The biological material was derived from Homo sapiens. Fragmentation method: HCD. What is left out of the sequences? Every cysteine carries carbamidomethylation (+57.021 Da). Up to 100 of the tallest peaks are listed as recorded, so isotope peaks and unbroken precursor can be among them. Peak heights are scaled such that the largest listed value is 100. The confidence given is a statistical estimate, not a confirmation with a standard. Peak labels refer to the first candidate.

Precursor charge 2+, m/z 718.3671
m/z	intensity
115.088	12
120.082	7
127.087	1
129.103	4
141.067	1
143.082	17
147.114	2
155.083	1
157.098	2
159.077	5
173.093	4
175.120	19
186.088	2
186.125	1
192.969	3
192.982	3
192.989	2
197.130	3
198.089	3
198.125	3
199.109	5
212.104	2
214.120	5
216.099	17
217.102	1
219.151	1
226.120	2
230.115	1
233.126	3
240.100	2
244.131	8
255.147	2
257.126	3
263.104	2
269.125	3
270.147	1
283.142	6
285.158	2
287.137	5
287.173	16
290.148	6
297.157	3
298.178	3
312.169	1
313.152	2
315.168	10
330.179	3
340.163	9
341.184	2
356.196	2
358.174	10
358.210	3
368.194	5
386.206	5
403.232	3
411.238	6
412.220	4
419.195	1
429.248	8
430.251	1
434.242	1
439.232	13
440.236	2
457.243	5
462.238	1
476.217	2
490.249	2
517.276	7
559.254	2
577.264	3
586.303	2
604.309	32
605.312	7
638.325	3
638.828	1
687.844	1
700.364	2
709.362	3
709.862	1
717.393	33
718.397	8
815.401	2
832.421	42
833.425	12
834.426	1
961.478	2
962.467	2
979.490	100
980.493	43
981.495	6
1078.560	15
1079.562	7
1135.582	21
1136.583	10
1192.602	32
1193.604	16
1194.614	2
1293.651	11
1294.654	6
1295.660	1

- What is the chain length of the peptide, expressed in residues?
  Peptide length = 14 residues.

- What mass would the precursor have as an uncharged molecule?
  Neutral mass = 2 × (m/z − 1.00728) = 1434.720 Da.

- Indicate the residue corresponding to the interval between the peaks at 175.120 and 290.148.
  Spacing 115.028 -> aspartate (D), residue mass 115.027.

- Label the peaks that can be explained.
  [(175.120, "y1"), (290.148, "y2"), (403.232, "y3"), (517.276, "y4"), (979.490, "y8"), (490.249, "y8++"), (1078.560, "y9"), (1135.582, "y10"), (1192.602, "y11"), (1293.651, "y12"), (143.082, "b2"), (244.131, "b3"), (358.174, "b5"), (457.243, "b6"), (604.309, "b7"), (832.421, "b9"), (386.206, "y3-NH3"), (700.364, "y6-NH3"), (815.401, "y7-NH3"), (961.478, "y8-H2O"), (962.467, "y8-NH3"), (638.325, "y12-H2O++"), (226.120, "b3-H2O"), (283.142, "b4-H2O"), (340.163, "b5-H2O"), (439.232, "b6-H2O"), (586.303, "b7-H2O"), (115.088, "a2"), (330.179, "a5"), (429.248, "a6"), (709.362, "p-H2O++"), (129.103, "internal GV-CO"), (141.067, "internal TG-H2O"), (155.083, "internal AT-H2O"), (157.098, "internal GV"), (159.077, "internal TG"), (173.093, "internal AT"), (198.089, "internal TGG-H2O"), (212.104, "internal ATG-H2O"), (214.120, "internal GGV"), (216.099, "internal TGG"), (230.115, "internal ATG"), (263.104, "internal FD"), (287.137, "internal ATGG"), (297.157, "internal ISN-H2O"), (315.168, "internal ISN"), (419.195, "internal GVFD"), (120.082, "imm. F"), (217.102, "internal TGG iso1"), (430.251, "a6 iso1"), (440.236, "b6-H2O iso1"), (605.312, "b7 iso1"), (638.828, "y12-H2O++ iso1"), (709.862, "p-H2O++ iso1"), (833.425, "b9 iso1"), (834.426, "b9 iso2"), (980.493, "y8 iso1"), (981.495, "y8 iso2"), (1079.562, "y9 iso1"), (1136.583, "y10 iso1"), (1193.604, "y11 iso1"), (1194.614, "y11 iso2"), (1294.654, "y12 iso1"), (1295.660, "y12 iso2")]

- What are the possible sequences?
  - AATGGVFDISNLDR | 0.99

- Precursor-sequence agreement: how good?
  Theory gives m/z 718.3624; the error is then +6.5 ppm.

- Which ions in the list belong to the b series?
  b2, b3, b5, b6, b7 and b9.

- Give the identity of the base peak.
  The signal at m/z 979.490 is annotated y8: the last 8 residues (FDISNLDR), charge 1+.

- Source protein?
  Creatine kinase U-type, mitochondrial (CKMT1A, P12532), residues 361 to 374.